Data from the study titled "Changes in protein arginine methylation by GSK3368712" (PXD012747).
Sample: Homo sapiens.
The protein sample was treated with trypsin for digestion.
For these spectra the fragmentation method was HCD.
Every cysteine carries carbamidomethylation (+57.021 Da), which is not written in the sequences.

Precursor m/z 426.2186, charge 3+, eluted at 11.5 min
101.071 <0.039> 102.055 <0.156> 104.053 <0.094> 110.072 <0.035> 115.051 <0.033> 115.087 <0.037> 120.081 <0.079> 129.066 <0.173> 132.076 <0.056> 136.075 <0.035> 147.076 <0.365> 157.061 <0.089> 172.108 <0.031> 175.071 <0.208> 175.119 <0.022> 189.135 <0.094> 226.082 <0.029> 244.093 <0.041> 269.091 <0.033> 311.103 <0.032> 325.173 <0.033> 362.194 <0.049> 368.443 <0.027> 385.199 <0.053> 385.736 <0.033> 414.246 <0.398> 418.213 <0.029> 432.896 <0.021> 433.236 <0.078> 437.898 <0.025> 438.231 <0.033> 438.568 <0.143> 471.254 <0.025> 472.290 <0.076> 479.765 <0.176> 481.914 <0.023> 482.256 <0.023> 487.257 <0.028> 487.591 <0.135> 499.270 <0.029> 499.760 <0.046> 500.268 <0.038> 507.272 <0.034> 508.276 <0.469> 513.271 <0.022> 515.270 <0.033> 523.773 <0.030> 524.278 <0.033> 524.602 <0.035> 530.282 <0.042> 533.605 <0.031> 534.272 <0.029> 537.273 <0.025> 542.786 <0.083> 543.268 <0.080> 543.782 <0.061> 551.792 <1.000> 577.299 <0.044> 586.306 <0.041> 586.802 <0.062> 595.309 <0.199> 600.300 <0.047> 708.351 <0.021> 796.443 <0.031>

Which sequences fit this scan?
SSSGMGGR[+14.0157]APLSR
Confidence: 0.95
Competing matches: SSSGMGGRAPLSR[+14.0157] 0.05

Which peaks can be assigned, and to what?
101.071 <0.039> [unassigned] 102.055 <0.156> [unassigned] 104.053 <0.094> [imm(M)] 110.072 <0.035> [unassigned] 115.051 <0.033> [internal GG] 115.087 <0.037> [unassigned] 120.081 <0.079> [unassigned] 129.066 <0.173> [unassigned] 132.076 <0.056> [unassigned] 136.075 <0.035> [unassigned] 147.076 <0.365> [a2] 157.061 <0.089> [b2-H2O] 172.108 <0.031> [unassigned] 175.071 <0.208> [b2] 175.119 <0.022> [y1] 189.135 <0.094> [unassigned] 226.082 <0.029> [unassigned] 244.093 <0.041> [b3-H2O] 269.091 <0.033> [unassigned] 311.103 <0.032> [unassigned] 325.173 <0.033> [unassigned] 362.194 <0.049> [unassigned] 368.443 <0.027> [unassigned] 385.199 <0.053> [unassigned] 385.736 <0.033> [y7^2+] 414.246 <0.398> [y8^2+] 418.213 <0.029> [unassigned] 432.896 <0.021> [unassigned] 433.236 <0.078> [unassigned] 437.898 <0.025> [unassigned] 438.231 <0.033> [unassigned] 438.568 <0.143> [unassigned] 471.254 <0.025> [y9-NH3^2+] 472.290 <0.076> [y4] 479.765 <0.176> [y9^2+] 481.914 <0.023> [unassigned] 482.256 <0.023> [unassigned] 487.257 <0.028> [unassigned] 487.591 <0.135> [unassigned] 499.270 <0.029> [y10-H2O^2+] 499.760 <0.046> [y10-NH3^2+] 500.268 <0.038> [unassigned] 507.272 <0.034> [unassigned] 508.276 <0.469> [y10^2+] 513.271 <0.022> [unassigned] 515.270 <0.033> [unassigned] 523.773 <0.030> [unassigned] 524.278 <0.033> [unassigned] 524.602 <0.035> [unassigned] 530.282 <0.042> [unassigned] 533.605 <0.031> [unassigned] 534.272 <0.029> [unassigned] 537.273 <0.025> [unassigned] 542.786 <0.083> [y11-H2O^2+] 543.268 <0.080> [unassigned] 543.782 <0.061> [unassigned] 551.792 <1.000> [y11^2+] 577.299 <0.044> [unassigned] 586.306 <0.041> [y12-H2O^2+] 586.802 <0.062> [unassigned] 595.309 <0.199> [y12^2+] 600.300 <0.047> [unassigned] 708.351 <0.021> [unassigned] 796.443 <0.031> [unassigned]

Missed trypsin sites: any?
Count: 0.

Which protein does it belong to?
RNA binding motif protein, X-linked-like-1 (RBMXL1, Q96E39), residues 173 to 185.

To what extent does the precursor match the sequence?
The mass error is -1.1 ppm, as the calculated m/z is 426.2191.